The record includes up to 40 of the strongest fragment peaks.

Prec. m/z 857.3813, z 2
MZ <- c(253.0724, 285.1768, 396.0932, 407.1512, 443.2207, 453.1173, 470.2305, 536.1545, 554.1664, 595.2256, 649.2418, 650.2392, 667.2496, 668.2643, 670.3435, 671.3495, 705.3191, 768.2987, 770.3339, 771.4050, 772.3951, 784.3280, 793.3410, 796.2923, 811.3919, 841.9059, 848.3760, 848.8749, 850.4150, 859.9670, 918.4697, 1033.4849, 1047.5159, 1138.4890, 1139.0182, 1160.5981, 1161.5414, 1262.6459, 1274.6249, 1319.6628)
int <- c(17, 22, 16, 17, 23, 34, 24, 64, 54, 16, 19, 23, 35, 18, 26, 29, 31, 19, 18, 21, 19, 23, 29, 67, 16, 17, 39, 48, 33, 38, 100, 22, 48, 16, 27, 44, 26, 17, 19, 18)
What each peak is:
470.2305 y4
670.3435 y6 +SI
771.4050 y7 +T
918.4697 y8 +F
1047.5159 y9 +E
1160.5981 y10 +L
396.0932 b3 +C[+39.9949]HD
453.1173 b4 +G
554.1664 b5 +T
667.2496 b6 +L
796.2923 b7 +E
784.3280 b14++
536.1545 b5-H2O
649.2418 b6-H2O
253.0724 a2
768.2987 a7
848.3760 precursor-H2O++
848.8749 precursor-NH3++
Peptide candidates:
  C[+39.9949]HDGTLEFTSIDAHK (70%)
  other (30%)
Precursor neutral mass: 1712.748 Da

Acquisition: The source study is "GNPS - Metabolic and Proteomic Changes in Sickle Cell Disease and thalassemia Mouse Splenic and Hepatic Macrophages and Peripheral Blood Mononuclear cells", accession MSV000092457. Species of origin: Mus musculus. Recorded for this sample: material: spleen macrophages; health: beta-thalassemia; genotype: Hbbth3/+ (heterozygous beta1/beta2 globin deletion). The sample was digested using trypsin. Note that the instrument was timsTOF Pro 2.